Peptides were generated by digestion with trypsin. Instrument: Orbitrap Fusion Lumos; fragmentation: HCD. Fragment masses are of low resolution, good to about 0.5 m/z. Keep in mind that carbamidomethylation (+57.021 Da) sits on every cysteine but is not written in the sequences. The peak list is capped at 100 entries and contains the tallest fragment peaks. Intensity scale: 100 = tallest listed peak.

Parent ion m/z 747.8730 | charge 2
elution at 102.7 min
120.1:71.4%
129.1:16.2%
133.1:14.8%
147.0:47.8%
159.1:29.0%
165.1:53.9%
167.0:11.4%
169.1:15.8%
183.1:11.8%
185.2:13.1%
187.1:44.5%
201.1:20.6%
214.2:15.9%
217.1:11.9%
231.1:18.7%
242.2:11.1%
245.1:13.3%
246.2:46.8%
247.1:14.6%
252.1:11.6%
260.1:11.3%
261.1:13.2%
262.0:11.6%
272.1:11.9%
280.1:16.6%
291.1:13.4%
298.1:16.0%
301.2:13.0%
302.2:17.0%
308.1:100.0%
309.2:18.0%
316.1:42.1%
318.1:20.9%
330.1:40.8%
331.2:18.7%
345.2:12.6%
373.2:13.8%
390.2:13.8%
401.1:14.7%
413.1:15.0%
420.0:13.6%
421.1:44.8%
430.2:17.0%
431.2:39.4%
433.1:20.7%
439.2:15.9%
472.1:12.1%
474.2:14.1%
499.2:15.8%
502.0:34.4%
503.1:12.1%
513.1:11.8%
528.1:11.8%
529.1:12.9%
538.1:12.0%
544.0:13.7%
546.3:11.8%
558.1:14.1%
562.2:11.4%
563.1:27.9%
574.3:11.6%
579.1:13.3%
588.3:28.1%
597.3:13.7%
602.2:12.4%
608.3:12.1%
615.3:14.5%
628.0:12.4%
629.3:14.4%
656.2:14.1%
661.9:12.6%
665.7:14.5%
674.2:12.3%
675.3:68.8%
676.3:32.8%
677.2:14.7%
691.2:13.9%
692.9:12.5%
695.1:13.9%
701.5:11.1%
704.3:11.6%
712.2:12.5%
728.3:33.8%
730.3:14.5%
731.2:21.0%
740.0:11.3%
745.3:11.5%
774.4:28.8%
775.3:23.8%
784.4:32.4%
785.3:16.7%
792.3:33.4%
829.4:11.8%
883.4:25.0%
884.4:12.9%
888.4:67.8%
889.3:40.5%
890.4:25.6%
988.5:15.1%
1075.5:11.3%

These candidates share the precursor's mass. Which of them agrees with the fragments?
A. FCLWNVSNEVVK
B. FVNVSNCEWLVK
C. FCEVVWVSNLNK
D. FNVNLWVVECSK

(A)
b and y ions matched: 12 for A, 4 for B, 5 for C and 5 for D.

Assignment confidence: high
What each peak is: 147.0 = y1 | 159.1 = W immonium | 246.2 = y2 | 280.1 = a2 | 308.1 = b2 | 345.2 = y3 | 421.1 = b3 | 474.2 = y4 | 588.3 = y5 | 675.3 = y6 | 676.3 = y6 M+1 | 704.3 = b5-NH3 | 774.4 = y7 | 888.4 = y8 | 889.3 = y8 M+1